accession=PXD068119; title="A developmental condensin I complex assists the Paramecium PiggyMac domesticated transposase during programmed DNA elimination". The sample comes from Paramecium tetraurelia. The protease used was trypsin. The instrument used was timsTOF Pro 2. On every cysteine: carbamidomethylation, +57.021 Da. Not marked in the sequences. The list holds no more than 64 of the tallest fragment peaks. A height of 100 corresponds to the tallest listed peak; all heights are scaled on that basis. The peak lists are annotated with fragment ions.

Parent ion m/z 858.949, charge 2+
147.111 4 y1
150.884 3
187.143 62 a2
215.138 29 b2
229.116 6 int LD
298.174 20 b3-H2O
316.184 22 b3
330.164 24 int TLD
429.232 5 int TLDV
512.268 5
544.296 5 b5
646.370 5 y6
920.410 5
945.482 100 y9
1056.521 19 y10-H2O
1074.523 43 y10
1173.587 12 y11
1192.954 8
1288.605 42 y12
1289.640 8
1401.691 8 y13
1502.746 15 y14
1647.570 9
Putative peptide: TITLDVEPSDTIDAVK - very strong, 99%
Theoretical neutral mass: 1715.8829 Da
Intensity explained: 91%
Bonds covered: 8 of 15
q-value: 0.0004
Order taken from the database: T1-I2, P8-D10, T11-V15